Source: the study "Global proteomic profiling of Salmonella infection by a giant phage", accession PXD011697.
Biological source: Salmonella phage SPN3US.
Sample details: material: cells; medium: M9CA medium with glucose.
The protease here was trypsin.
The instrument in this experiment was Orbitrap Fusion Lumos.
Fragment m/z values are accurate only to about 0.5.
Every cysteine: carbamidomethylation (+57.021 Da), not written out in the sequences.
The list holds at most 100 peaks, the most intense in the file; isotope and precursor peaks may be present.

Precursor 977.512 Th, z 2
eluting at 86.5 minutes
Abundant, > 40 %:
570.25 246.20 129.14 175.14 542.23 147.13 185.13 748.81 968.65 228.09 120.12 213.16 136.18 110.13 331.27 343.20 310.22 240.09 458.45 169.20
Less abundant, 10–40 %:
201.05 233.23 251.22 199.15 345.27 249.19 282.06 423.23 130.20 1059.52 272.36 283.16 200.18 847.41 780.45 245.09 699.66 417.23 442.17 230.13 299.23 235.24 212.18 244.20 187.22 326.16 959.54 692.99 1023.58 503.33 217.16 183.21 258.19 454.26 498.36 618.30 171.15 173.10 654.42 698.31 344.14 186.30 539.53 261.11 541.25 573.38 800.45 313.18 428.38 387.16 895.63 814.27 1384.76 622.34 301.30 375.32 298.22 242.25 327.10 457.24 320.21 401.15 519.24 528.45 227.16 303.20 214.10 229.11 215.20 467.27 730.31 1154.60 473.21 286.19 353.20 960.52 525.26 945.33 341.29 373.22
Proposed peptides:
#1 FLN[Deamidated]GHPLDGAMLNDLVVK, probability 0.90
Measured neutral mass: 1953.009 Da
Order taken from the database: F1-L2, N3-H5, P6-L7, G9-A10, L12-N13
Assigned peaks: 570.25 = b5+; 246.20 = y2+; 129.14 = y1-H2O+; 147.13 = y1+; 968.65 = precursor-H2O++; 110.13 = Imm-H; 458.45 = y4+; 233.23 = a2+; 345.27 = y3+; 1059.52 = y10+; 847.41 = y16++; 780.45 = b7+; 692.99 = y13++; 1023.58 = b10+; 261.11 = b2+; 573.38 = y5+; 800.45 = y7+; 1384.76 = y13+; 1154.60 = b11+